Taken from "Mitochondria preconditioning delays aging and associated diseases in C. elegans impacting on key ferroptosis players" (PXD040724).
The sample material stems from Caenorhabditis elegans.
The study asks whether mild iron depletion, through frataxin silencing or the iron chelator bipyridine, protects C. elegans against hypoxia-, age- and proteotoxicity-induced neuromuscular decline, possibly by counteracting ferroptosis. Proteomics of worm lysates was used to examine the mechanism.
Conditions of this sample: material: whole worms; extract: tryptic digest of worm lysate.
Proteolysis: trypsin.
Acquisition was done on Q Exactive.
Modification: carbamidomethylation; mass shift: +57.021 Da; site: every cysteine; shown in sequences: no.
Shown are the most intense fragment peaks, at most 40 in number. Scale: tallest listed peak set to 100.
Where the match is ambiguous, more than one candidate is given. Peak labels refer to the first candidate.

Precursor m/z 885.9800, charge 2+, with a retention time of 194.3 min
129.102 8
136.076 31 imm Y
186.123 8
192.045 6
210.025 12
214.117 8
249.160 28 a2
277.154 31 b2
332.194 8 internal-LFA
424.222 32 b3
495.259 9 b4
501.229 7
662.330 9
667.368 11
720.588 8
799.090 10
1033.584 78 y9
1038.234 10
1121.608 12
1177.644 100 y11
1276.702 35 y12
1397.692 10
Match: YLFAVGSPLGVFLTMR
Confidence: 0.90
Formula: C85H131N19O20S | Monoisotopic mass: 1769.9538 Da | Mass error: -4.7 ppm | Share of listed intensity explained: 75% | Backbone bonds with an ion: 5 of 15 | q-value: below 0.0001 | From protein: Intracellular phospholipase A1 (ipla-1, G5EEM9) | Position in protein: 570-585 | Measured neutral mass: 1769.945 Da | Residues whose order the peaks leave open: Y1-L2, G6-S7, P8-R16